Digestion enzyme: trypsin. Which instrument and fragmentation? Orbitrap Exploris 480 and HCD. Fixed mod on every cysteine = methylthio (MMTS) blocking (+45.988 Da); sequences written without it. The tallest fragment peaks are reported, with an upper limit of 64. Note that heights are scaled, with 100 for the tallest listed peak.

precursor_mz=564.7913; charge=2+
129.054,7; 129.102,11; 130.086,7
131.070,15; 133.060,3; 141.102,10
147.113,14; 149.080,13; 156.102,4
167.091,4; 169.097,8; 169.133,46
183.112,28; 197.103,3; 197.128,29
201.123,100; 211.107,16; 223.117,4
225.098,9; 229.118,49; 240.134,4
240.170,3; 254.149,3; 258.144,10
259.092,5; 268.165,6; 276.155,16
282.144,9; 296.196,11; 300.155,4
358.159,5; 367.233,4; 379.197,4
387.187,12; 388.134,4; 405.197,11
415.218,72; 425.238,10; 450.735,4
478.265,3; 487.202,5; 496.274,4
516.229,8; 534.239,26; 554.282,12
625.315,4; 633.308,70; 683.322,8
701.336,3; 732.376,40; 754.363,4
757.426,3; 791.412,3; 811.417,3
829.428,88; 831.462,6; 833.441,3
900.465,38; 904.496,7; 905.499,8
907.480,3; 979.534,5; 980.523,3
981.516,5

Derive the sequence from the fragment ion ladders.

Precursor m/z 564.7913, charge 2+, neutral mass 1127.568 Da.

y ladder as read from the C-terminus, with water plus a proton (19.018) as the base:
y1 147.113: +128.095 = K
y2 276.155: +129.042 = E
y3 405.197: +129.042 = E
y4 534.239: +129.042 = E
y5 633.308: +99.069 = V
y6 732.376: +99.068 = V
y7 829.428: +97.052 = P
y8 900.465: +71.037 = A
Beyond the last y ion, up to the whole peptide (MH+): 228.11 = a gap consistent with D + L/I, or E + V, or M + P

From the N-terminus, the b series, with one proton (1.007) as its origin:
b2 229.118: +228.111 = a gap consistent with D + L/I, or E + V, or M + P
b3 300.155: +71.037 = A
b5 496.274: +196.119 = a gap consistent with P + V

Reading, N- to C-terminus: [228.111]APVVEEEK (unresolved stretches are given as masses).

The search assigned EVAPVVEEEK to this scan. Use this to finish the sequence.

- EV: calculated 228.111, observed 228.111
The peptide's calculated mass is 1127.571 Da.

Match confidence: 0.99
Interpreted peaks: 147.113 y1, 276.155 y2, 405.197 y3, 534.239 y4, 633.308 y5, 732.376 y6, 829.428 y7, 415.218 y7^2, 900.465 y8, 450.735 y8^2, 229.118 b2, 300.155 b3, 496.274 b5, 129.102 y1-H2O, 130.086 y1-NH3, 258.144 y2-H2O, 387.187 y3-H2O, 516.229 y4-H2O, 811.417 y7-H2O, 981.516 y9-H2O, 211.107 b2-H2O, 282.144 b3-H2O, 379.197 b4-H2O, 478.265 b5-H2O, 201.123 a2, 141.102 AP-CO internal, 169.097 AP internal, 169.133 PV-CO internal, 197.128 PV internal, 259.092 EE internal, 268.165 VAP internal, 296.196 PVV internal, 358.159 VEE internal, 367.233 VAPV internal, 388.134 EEE internal, 425.238 PVVE internal, 487.202 VEEE internal, 554.282 PVVEE internal, 683.322 PVVEEE internal